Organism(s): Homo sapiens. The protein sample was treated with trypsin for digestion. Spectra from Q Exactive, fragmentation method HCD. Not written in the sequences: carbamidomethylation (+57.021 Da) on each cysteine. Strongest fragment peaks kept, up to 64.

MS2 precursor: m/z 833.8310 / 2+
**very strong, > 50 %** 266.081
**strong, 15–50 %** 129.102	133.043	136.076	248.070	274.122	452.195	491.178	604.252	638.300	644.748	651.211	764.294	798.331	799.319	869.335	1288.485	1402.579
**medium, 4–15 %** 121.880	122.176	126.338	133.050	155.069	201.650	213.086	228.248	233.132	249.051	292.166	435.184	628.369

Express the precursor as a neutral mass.
The neutral mass is 1665.647 Da, from (m/z − 1.00728) × 2.

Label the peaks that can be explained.
133.043: imm. C(cam) | 136.076: imm. Y | 213.086: internal PD | 248.070: y2-H2O | 266.081: y2 | 274.122: internal LC | 292.166: b2 | 452.195: b3 | 491.178: internal PDYD | 638.300: b5 | 644.748: b10²⁺ | 764.294: internal PDYDLC | 798.331: b6 | 869.335: y7 | 1288.485: b10

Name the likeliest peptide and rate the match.
#1 YKCSVCPDYDLCS (confidence 99%)